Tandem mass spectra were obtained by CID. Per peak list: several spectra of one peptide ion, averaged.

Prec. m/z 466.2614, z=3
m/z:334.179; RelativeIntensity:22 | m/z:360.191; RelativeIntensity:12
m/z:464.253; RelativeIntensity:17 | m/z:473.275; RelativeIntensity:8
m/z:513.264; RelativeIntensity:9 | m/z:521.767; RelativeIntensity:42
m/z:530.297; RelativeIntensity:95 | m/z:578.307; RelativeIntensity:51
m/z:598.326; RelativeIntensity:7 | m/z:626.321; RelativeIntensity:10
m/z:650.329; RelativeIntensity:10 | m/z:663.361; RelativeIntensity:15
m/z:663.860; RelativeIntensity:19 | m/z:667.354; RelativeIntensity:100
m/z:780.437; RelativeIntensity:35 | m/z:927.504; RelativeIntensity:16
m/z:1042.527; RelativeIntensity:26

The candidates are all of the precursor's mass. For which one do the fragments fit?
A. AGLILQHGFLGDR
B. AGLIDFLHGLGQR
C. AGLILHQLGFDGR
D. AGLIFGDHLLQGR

B
b and y ions matched to peaks: 4 for A, 12 for B, 4 for C and 6 for D.

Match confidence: 99%
Peak identities: 667.35 y6, 530.30 y5, 578.31 y10^2, 521.77 y9^2, 780.44 y7, 1042.53 y9, 334.18 y6^2, 663.86 y12^2 M+1, 464.25 y8^2, 927.50 y8, 663.36 y12^2, 360.19 y3, 650.33 y6-17, 513.26 y5-17, 473.28 y4